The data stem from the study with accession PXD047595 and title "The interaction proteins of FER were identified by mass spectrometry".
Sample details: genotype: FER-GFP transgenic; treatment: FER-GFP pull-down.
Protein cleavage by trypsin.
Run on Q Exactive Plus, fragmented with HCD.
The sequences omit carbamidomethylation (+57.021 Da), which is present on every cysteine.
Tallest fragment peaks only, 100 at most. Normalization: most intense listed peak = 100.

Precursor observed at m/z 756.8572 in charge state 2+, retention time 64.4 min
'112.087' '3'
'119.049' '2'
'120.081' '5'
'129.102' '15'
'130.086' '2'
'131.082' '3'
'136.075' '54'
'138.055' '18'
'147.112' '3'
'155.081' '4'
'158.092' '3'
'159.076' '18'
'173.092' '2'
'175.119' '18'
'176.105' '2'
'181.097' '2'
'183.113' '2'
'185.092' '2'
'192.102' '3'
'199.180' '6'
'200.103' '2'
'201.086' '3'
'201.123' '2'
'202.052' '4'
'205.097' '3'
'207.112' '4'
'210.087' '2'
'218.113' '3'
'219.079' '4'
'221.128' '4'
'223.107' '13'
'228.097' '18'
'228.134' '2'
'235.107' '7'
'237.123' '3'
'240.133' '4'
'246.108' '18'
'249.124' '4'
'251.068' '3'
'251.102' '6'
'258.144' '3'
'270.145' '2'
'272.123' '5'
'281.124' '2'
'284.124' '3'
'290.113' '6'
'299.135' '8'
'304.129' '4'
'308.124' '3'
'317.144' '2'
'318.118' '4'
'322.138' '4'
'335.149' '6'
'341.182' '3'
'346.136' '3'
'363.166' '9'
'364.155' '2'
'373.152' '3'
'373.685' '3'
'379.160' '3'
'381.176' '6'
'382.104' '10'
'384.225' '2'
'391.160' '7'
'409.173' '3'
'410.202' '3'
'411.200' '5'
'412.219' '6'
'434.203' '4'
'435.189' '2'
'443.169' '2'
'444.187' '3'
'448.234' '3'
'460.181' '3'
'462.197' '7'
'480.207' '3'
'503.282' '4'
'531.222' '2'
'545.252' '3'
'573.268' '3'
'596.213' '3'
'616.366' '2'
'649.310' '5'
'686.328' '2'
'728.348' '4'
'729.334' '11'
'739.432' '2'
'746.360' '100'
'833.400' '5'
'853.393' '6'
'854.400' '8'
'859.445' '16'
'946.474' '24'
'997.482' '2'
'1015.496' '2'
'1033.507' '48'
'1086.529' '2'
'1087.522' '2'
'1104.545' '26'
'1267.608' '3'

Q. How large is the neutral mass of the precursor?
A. By the relation M = (m/z − 1.00728) × 2, M is 1511.700 Da.

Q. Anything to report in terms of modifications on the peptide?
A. No, nothing to report.

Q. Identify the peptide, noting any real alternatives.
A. TGSYASSLPSNLCR
Confidence: 99%
Other contenders: none

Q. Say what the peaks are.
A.
m/z 175.119: y_1 +R
m/z 335.149: y_2 +C
m/z 448.234: y_3 +L
m/z 649.310: y_5 +SN
m/z 746.360: y_6 +P
m/z 859.445: y_7 +L
m/z 946.474: y_8 +S
m/z 1033.507: y_9 +S
m/z 1104.545: y_10 +A
m/z 1267.608: y_11 +Y
m/z 159.076: b_2 +TG
m/z 246.108: b_3 +S
m/z 409.173: b_4 +Y
m/z 480.207: b_5 +A
m/z 158.092: y_1-NH3
m/z 318.118: y_2-NH3
m/z 545.252: y_4-NH3
m/z 728.348: y_6-H2O
m/z 729.334: y_6-NH3
m/z 1015.496: y_9-H2O
m/z 1086.529: y_10-H2O
m/z 1087.522: y_10-NH3
m/z 228.097: b_3-H2O
m/z 391.160: b_4-H2O
m/z 462.197: b_5-H2O
m/z 131.082: a_2
m/z 218.113: a_3
m/z 381.176: a_4
m/z 183.113: internal SL-H2O
m/z 185.092: internal PS
m/z 201.123: internal SL
m/z 207.112: internal YA-CO
m/z 223.107: internal SY-CO
m/z 228.134: internal NL
m/z 235.107: internal YA
m/z 251.102: internal SY
m/z 281.124: internal PSN-H2O
m/z 290.113: internal GSY-H2O
m/z 299.135: internal PSN
m/z 304.129: internal SYA-H2O
m/z 308.124: internal GSY
m/z 322.138: internal SYA
m/z 379.160: internal GSYA
m/z 412.219: internal LPSN
m/z 112.087: imm. R-NH3
m/z 136.075: imm. Y

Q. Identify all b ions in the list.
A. b2, b3, b4 and b5.

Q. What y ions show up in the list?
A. y1, y2, y3, y5, y6, y7, y8, y9, y10 and y11.

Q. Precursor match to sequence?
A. From the calculated m/z, 756.8592, an error of -2.6 ppm follows.

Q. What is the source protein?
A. Receptor-like protein kinase FERONIA (FER, Q9SCZ4), residues 509 to 522 (other genes whose proteins hold it: 4).